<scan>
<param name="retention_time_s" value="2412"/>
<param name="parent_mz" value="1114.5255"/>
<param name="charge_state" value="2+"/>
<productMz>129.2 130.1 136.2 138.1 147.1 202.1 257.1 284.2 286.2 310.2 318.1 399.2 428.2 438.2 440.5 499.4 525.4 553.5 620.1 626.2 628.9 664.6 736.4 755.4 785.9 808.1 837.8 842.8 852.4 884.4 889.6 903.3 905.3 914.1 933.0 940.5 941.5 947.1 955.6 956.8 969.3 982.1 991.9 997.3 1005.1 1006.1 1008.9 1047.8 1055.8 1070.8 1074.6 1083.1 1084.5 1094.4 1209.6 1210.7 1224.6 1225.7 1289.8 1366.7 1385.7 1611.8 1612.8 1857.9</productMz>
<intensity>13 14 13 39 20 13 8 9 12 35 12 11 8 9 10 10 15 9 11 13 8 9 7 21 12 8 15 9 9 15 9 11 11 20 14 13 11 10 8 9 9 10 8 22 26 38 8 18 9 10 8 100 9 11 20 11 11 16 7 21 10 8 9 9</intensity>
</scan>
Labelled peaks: {"147.1": "y1", "310.2": "y2", "438.2": "y4", "525.4": "y5", "626.2": "y6", "755.4": "y7", "940.5": "y9", "1055.8": "y10", "1209.6": "y12", "1611.8": "y15", "129.2": "y1-H2O", "130.1": "y1-NH3", "852.4": "y8-NH3 or b16++", "136.2": "imm. Y", "1210.7": "y12 M+1", "1612.8": "y15 M+1"}
Peptide: AM(ox)PGMLVFRPGDANETSGAYK (0.90); AMPGM(ox)LVFRPGDANETSGAYK (0.10)
Modified residues: oxidation on M2
Monoisotopic mass: 2227.0402 Da
Precursor error: -1.7 ppm
Cleavages seen: 10 of 20
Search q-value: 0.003
Residues whose order the peaks leave open: A1-L6, V7-R9, P10-G11, A13-N14, G18-A19

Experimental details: The peptides come from proteins digested with trypsin. Fragmentation by HCD; spectra measured on Orbitrap Fusion. Fragment masses are of low resolution, good to about 0.5 m/z.